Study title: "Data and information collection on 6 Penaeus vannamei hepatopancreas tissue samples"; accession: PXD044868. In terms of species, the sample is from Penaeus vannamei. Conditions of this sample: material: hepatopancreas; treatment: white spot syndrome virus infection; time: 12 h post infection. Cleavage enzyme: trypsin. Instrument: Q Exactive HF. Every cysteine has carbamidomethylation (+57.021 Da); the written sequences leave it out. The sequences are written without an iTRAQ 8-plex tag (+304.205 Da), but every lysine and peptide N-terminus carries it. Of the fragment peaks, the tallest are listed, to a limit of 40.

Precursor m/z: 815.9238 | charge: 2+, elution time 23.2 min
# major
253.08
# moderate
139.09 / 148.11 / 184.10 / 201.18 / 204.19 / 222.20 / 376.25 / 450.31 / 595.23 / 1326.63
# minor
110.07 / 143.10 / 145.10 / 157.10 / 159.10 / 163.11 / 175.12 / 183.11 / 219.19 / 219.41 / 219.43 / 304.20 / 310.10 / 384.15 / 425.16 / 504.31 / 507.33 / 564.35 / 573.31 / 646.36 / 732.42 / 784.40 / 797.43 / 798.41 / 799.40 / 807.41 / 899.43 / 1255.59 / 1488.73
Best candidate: AQLDDTVANHSR
Posterior probability: 0.90
Mods: only the fixed ones; Formula: C60[13C]7H111N22[15N]O24; Monoisotopic mass: 1629.8378 Da; Error: -2.9 ppm; Intensity explained: 11%; Cleavages seen: 5 of 11; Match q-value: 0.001; From protein: Putative ribosome-binding protein 1-like isoform X11 (C7M84_012482, A0A423UA04); Position in protein: 406-417; Order not fixed by the main ion series: L3-D4, T6-S11
Peak assignments:
175.12 y(1)
784.40 y(7)
899.43 y(8)
1255.59 y(11)
376.25 b(1)
504.31 b(2)
732.42 b(4)
807.41 prec-NH3²⁺
110.07 immonium H